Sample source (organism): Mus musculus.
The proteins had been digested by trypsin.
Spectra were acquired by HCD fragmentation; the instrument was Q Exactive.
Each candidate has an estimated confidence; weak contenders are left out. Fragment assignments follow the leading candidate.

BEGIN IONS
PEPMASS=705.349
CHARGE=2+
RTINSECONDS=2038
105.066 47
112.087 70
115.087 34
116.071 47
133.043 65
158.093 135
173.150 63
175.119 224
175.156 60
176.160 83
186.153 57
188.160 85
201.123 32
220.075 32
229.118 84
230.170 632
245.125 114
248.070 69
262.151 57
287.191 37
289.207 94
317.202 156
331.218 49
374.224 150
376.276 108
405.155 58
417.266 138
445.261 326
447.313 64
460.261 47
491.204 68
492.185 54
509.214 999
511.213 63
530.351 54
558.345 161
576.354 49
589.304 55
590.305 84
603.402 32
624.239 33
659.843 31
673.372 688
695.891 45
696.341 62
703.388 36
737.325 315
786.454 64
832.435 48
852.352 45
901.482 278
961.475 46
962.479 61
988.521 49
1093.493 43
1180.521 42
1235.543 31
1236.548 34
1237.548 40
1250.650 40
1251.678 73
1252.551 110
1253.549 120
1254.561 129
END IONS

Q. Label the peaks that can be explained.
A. 175.12 y1 | 262.15 y2 | 509.21 y4 | 624.24 y5 | 737.33 y6 | 852.35 y7 | 1093.49 y10 | 317.20 b1 | 374.22 b2 | 445.26 b3 | 558.35 b4 | 673.37 b5 | 786.45 b6 | 901.48 b7 | 988.52 b8 | 158.09 y1-17 | 245.13 y2-17 | 405.16 y3-17 | 491.20 y4-18 | 492.19 y4-17 | 289.21 a1 | 417.27 a3 | 530.35 a4 | 696.34 parent-18^2 | 201.12 int. LD-28 | 220.08 int. SC(cam)-28 | 229.12 int. LD | 248.07 int. SC(cam) | 112.09 Imm-R-17 | 133.04 Imm-C(cam) | 230.17 tag ion

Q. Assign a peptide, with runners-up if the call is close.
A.
1) (tmt)-SGALDLDSC(cam)SR: 99%